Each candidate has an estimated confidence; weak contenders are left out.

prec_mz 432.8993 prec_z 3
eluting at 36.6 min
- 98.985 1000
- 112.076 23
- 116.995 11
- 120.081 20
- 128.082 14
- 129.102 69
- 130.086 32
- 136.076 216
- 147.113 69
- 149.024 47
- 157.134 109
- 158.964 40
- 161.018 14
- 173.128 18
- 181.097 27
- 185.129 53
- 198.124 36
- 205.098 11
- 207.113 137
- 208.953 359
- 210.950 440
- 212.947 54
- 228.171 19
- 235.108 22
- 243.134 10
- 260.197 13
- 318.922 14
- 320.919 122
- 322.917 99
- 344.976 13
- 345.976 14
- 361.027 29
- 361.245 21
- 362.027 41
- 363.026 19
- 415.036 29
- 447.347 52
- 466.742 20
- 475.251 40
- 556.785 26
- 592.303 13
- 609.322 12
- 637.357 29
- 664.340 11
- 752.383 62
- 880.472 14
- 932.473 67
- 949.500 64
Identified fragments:
147.113,y1 +K
260.197,y2 +L
361.245,y3 +T
637.357,y5 +FE
752.383,y6 +D
880.472,y7 +K
949.500,y8 +S(-h2o)
475.251,y8^2+
556.785,y9^2+ +Y
592.303,y10^2+ +A
185.129,b2 +IA
129.102,y1-18
130.086,y1-17
932.473,y8-17
466.742,y8-17^2+
157.134,a2
120.081,imm. F
136.076,imm. Y
What it could be:
#1 IAYS(-h2o)KDFETLK - 90%
Modified residues: dehydration on S4
Error: -0.1 ppm
Share of listed intensity explained: 26%
Backbone bonds with an ion: 9 of 10
From protein: Glutathione S-transferase class-mu 26 kDa isozyme (P08515)
Residues: 109-119

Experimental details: The sample originates from Homo sapiens. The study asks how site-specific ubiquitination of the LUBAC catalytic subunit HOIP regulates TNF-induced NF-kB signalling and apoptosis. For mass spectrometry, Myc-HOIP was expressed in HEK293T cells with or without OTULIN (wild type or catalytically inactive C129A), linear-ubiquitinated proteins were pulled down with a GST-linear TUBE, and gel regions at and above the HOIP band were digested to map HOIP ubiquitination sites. Sample details: strain: HEK293T; material: cells; extract: GST-linear TUBE pulldown, in-gel tryptic digest. Peptides were generated by digestion with trypsin. Instrument: Q Exactive, HCD.